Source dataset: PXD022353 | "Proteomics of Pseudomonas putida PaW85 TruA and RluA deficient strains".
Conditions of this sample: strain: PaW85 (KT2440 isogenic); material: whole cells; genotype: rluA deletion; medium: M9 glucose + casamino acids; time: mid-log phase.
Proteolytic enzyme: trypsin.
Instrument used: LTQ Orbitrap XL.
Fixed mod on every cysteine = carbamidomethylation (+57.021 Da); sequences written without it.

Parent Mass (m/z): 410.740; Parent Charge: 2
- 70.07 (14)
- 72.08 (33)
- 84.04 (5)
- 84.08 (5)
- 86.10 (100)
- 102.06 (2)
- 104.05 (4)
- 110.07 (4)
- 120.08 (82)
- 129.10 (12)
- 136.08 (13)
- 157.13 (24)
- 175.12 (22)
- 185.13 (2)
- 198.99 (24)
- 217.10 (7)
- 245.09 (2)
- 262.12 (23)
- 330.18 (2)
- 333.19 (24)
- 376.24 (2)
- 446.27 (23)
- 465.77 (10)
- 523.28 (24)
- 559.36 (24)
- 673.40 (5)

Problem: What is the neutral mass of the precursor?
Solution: 819.465 Da; that is (m/z − 1.00728) times 2.

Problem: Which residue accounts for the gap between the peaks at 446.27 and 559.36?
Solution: Delta = 113.09; match: leucine or isoleucine (L/I) (residue mass 113.08).

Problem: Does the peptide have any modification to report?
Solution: No, there is none to report.

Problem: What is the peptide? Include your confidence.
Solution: FNLLASR
Certainty: probable

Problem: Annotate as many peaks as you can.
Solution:
immonium L/I	86.10
immonium F	120.08
y5	559.36
y3	333.19
internal LA-CO	157.13
b2	262.12
y4	446.27
y1	175.12
y6	673.40
b2-NH3	245.09
internal LA	185.13

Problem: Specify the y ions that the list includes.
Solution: y1, y3, y4, y5 and y6.

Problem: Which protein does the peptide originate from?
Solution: Acetylornithine deacetylase (argE, Q88CJ5), residues 58 to 64.

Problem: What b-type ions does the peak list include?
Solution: b2.